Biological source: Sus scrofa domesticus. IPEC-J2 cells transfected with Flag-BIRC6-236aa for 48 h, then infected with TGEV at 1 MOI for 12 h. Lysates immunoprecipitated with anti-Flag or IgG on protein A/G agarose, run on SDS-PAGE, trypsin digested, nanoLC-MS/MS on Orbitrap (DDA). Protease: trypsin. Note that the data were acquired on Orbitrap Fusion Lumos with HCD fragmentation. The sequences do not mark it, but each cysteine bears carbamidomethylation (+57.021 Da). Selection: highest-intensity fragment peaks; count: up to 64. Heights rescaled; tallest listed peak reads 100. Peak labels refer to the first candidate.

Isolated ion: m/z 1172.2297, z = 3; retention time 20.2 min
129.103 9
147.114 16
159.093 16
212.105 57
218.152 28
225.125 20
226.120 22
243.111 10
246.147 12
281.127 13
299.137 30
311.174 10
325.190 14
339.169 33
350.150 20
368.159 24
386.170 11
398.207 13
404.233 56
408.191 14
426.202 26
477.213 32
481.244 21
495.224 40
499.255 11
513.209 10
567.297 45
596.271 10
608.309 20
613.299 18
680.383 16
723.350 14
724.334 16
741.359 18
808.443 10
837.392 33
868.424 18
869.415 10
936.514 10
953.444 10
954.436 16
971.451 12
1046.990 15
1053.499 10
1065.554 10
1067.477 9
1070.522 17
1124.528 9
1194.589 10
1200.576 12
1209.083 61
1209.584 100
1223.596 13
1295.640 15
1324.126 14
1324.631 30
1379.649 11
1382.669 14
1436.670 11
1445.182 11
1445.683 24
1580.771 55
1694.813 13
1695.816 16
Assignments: [(147.114, "y1 +K"), (218.152, "y2 +A"), (404.233, "y3 +W"), (567.297, "y4 +Y"), (680.383, "y5 +L"), (808.443, "y6 +Q"), (1065.554, "y8 +EQ"), (1194.589, "y9 +E"), (1295.640, "y10 +T"), (1382.669, "y11 +S"), (1580.771, "y13 +PT"), (1694.813, "y14 +N"), (1046.990, "y18++"), (1209.083, "y21++ +PQV"), (1324.126, "y23++ +TE"), (1445.182, "y25++ +NQ"), (225.125, "b2 +[+27.9949]-VP"), (339.169, "b3 +N"), (426.202, "b4 +S"), (868.424, "b8"), (129.103, "y1-H2O"), (1200.576, "y21-NH3++"), (1379.649, "y24-NH3++"), (1436.670, "y25-NH3++"), (408.191, "b4-H2O"), (495.224, "b5-H2O"), (608.309, "b6-H2O"), (311.174, "a3"), (398.207, "a4"), (212.105, "internal-PN"), (226.120, "internal-PQ"), (243.111, "internal-NQ"), (281.127, "internal-PNS-H2O"), (299.137, "internal-PNS"), (325.190, "internal-PQV"), (350.150, "internal-YW"), (368.159, "internal-EQQ-H2O"), (386.170, "internal-EQQ"), (499.255, "internal-EQQL"), (613.299, "internal-PNSSLN"), (159.093, "W immonium"), (1209.584, "y21++ 13C"), (1324.631, "y23++ 13C"), (1445.683, "y25++ 13C"), (1695.816, "y14 13C")]
Best hit: [+27.9949]-VPNSSLNQTEPQVSSSHNPTSTEEQQLYWAK
Probability: 85%
Lower-ranked matches: another sequence or form [15%]
Modified residues: formylation on the N-terminus
Chemical formula: C150H228N42O56
Calculated mass: 3513.6284 Da
Bonds covered: 19 of 30